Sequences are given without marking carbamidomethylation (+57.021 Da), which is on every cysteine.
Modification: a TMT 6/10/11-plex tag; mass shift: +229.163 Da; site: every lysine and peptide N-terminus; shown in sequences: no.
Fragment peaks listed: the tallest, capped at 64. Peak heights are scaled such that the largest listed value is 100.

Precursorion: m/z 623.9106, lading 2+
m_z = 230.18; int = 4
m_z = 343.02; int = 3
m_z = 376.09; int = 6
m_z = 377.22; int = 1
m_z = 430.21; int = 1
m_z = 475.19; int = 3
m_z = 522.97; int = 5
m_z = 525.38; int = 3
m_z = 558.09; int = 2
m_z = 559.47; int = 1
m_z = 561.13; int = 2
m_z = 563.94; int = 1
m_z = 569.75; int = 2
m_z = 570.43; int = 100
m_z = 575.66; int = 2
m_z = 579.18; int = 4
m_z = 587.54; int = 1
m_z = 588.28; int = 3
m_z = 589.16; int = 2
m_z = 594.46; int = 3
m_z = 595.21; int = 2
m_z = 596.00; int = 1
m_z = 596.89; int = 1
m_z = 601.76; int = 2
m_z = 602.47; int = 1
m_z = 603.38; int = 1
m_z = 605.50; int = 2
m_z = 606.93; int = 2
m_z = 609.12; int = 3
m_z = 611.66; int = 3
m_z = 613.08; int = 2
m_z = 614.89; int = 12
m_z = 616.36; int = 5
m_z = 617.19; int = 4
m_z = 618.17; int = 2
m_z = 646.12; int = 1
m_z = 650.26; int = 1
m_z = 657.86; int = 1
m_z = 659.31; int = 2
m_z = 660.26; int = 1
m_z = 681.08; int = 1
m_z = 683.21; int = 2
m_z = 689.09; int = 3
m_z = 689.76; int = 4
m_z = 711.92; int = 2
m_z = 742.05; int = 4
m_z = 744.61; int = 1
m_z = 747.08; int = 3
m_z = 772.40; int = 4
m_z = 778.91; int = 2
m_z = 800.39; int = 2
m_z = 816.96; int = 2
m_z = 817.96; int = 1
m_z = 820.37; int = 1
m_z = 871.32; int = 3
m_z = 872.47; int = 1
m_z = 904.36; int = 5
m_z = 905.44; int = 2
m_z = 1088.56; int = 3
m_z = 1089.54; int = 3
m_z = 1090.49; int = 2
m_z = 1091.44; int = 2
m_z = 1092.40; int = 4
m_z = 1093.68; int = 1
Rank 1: LSQTLVK (0.90)
Elemental formula: C51[13C]8H105N11[15N]2O15; Monoisotopic mass: 1245.8062 Da; Matched intensity: 57%; Cleavages seen: 5 of 6; Residues whose order the peaks leave open: S2-Q3
Fragment ions: b1 (343.02), y1 (376.09), y1 M+1 (377.22), y2 (475.19), b3 (558.09), y3-H2O (570.43), y3 (588.28), precursor-H2O^2+ (614.89), b5 (772.40), y5-NH3 (800.39), b6 (871.32), b6 M+1 (872.47), y6 (904.36), y6 M+1 (905.44)

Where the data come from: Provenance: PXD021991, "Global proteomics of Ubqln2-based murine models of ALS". The study's record names Homo sapiens and Mus musculus. Sample conditions: material: hippocampus; tmt channels: Ubqln2 knockout and wild type littermates mixed; method: TMT10-plex SPS-MS3, Orbitrap Fusion; fraction: 5. Digest: trypsin. Fragmentation was done with CID. Fragment masses are of low resolution, good to about 0.5 m/z.